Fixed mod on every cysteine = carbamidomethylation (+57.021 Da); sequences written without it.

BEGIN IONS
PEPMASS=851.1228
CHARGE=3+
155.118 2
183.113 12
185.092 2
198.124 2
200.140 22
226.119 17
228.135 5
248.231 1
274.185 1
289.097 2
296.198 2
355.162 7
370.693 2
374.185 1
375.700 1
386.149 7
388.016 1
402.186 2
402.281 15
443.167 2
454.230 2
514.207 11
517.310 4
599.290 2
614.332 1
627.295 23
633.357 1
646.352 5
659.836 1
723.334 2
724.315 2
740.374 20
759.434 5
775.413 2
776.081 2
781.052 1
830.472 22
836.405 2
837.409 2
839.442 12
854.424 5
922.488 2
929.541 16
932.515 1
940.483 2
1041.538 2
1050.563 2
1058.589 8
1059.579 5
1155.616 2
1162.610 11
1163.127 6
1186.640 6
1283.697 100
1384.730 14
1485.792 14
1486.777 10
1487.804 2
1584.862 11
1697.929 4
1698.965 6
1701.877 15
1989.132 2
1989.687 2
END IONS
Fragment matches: [(198.12, "internal PQ-28"), (200.14, "a2"), (226.12, "internal PQ"), (228.14, "b2"), (289.10, "internal QC"), (355.16, "internal PQE"), (386.15, "internal PQC"), (402.28, "y3"), (454.23, "internal PQEV"), (514.21, "internal PQCGA"), (517.31, "y4"), (627.30, "internal PQCGAI"), (646.35, "y5"), (723.33, "b7-18"), (724.32, "b7-17"), (759.43, "y6"), (775.41, "y21(3+)"), (830.47, "y7"), (836.41, "b8-18"), (837.41, "b8-18 isotope"), (854.42, "b8"), (929.54, "y8"), (1058.59, "y9"), (1162.61, "y21(2+)"), (1186.64, "y10"), (1283.70, "y11"), (1384.73, "y12"), (1485.79, "y13"), (1584.86, "y14"), (1697.93, "y15")]
Rank 1: QVPQCGAIIVTTPQEVAIEDVRK
Estimated probability: 0.50
Not ruled out: QVPQCGAILVTTPQEVAIEDVRK (prob. 0.50)
These differ only by I and L, which have the same mass.

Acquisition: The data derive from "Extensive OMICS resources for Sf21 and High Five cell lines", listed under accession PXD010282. Species in the dataset: Spodoptera frugiperda and Trichoplusia ni. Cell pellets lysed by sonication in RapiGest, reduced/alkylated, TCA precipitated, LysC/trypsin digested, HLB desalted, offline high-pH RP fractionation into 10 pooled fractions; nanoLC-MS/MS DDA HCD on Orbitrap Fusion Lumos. Sample conditions: strain: High Five; material: cells; extract: tryptic peptides, high pH reversed-phase prefractionated; method: MaxQuant Andromeda peak list, HCD FTMS. The enzyme used for digestion was trypsin. Fragments with a clear isotope pattern were recalculated as singly charged ions.